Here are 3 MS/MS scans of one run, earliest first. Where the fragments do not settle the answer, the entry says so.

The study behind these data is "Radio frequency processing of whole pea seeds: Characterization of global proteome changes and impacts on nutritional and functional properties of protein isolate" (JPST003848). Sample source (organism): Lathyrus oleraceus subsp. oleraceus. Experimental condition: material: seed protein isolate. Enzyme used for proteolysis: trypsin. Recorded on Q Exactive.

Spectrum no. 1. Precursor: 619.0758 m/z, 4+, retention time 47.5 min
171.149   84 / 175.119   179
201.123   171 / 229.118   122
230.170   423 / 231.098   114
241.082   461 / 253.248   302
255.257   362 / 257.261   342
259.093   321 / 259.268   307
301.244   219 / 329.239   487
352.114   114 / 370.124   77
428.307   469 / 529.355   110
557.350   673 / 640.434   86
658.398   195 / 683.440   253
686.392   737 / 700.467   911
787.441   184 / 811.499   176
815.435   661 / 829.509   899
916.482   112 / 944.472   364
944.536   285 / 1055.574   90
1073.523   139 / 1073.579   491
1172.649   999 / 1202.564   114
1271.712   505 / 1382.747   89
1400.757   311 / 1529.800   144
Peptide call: (tmt)-VVEEEEEEVVEDEPGK(tmt)R(me)
Certainty: 30%
Explained peaks:
171.149   84 = ? / 175.119   179 = ?
201.123   171 = internal-VE-CO / 229.118   122 = internal-VE
230.170   423 = tag ion / 231.098   114 = internal-EE-CO
241.082   461 = internal-EE-H2O / 253.248   302 = ?
255.257   362 = ? / 257.261   342 = ?
259.093   321 = internal-EE / 259.268   307 = ?
301.244   219 = a1+ / 329.239   487 = b1+
352.114   114 = ? / 370.124   77 = ?
428.307   469 = b2+ / 529.355   110 = a3+
557.350   673 = b3+ / 640.434   86 = ?
658.398   195 = a4+ / 683.440   253 = y4-NH3+
686.392   737 = b4+ / 700.467   911 = y4+
787.441   184 = a5+ / 811.499   176 = y5-H2O+
815.435   661 = b5+ / 829.509   899 = y5+
916.482   112 = a6+ / 944.472   364 = b6+
944.536   285 = y6+ / 1055.574   90 = y7-H2O+
1073.523   139 = b7+ / 1073.579   491 = y7+
1172.649   999 = y8+ / 1202.564   114 = b8+
1271.712   505 = y9+ / 1382.747   89 = y10-H2O+
1400.757   311 = y10+ / 1529.800   144 = y11+

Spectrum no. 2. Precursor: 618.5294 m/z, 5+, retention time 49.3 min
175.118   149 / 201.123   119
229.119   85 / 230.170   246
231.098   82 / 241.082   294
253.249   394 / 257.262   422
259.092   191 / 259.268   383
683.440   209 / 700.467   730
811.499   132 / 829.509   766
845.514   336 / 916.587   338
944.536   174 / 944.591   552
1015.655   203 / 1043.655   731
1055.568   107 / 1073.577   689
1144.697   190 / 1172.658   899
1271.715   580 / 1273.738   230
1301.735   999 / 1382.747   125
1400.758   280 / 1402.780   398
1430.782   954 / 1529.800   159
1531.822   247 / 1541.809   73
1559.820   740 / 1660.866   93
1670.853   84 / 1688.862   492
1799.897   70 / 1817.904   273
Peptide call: (tmt)-EEK(tmt)VVEEEEEEVVEDEPGK(tmt)R(me)
Certainty: 75%
Explained peaks:
175.118   149 = ? / 201.123   119 = internal-VE-CO
229.119   85 = internal-VE / 230.170   246 = tag ion
231.098   82 = internal-EE-CO / 241.082   294 = internal-EE-H2O
253.249   394 = ? / 257.262   422 = ?
259.092   191 = internal-EE / 259.268   383 = ?
683.440   209 = y4-NH3+ / 700.467   730 = y4+
811.499   132 = y5-H2O+ / 829.509   766 = y5+
845.514   336 = b3+ / 916.587   338 = ?
944.536   174 = y6+ / 944.591   552 = ?
1015.655   203 = a5+ / 1043.655   731 = b5+
1055.568   107 = y7-H2O+ / 1073.577   689 = y7+
1144.697   190 = ? / 1172.658   899 = y8+
1271.715   580 = y9+ / 1273.738   230 = a7+
1301.735   999 = b7+ / 1382.747   125 = y10-H2O+
1400.758   280 = y10+ / 1402.780   398 = a8+
1430.782   954 = b8+ / 1529.800   159 = y11+
1531.822   247 = a9+ / 1541.809   73 = b9-H2O+
1559.820   740 = b9+ / 1660.866   93 = a10+
1670.853   84 = b10-H2O+ / 1688.862   492 = b10+
1799.897   70 = b11-H2O+ / 1817.904   273 = b11+

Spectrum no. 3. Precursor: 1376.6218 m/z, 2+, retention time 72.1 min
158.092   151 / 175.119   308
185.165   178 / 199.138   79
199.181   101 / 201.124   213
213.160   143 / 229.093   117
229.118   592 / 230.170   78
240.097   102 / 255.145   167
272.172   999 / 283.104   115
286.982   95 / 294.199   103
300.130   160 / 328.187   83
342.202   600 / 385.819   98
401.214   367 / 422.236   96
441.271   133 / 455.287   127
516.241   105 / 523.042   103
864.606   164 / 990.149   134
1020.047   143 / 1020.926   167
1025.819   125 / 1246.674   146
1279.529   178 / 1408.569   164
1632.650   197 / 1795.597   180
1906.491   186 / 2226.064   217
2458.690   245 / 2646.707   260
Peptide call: IDILVNNAAEQYEC[+45.9877]GSVEEIDEPR
Certainty: 90%
Protein's organism: Pisum sativum
Explained peaks:
158.092   151 = y1-NH3+ / 175.119   308 = y1+
185.165   178 = internal-LV-CO / 199.138   79 = ?
199.181   101 = ? / 201.124   213 = a2+
213.160   143 = internal-LV / 229.093   117 = internal-NN
229.118   592 = b2+ / 230.170   78 = ?
240.097   102 = ? / 255.145   167 = y2-NH3+
272.172   999 = y2+ / 283.104   115 = ?
286.982   95 = ? / 294.199   103 = ?
300.130   160 = internal-NNA / 328.187   83 = ?
342.202   600 = b3+ / 385.819   98 = ?
401.214   367 = y3+ / 422.236   96 = ?
441.271   133 = internal-DILV / 455.287   127 = b4+
516.241   105 = y4+ / 523.042   103 = ?
864.606   164 = ? / 990.149   134 = ?
1020.047   143 = ? / 1020.926   167 = ?
1025.819   125 = ? / 1246.674   146 = ?
1279.529   178 = y11+ / 1408.569   164 = y12+
1632.650   197 = ? / 1795.597   180 = ?
1906.491   186 = ? / 2226.064   217 = ?
2458.690   245 = ? / 2646.707   260 = ?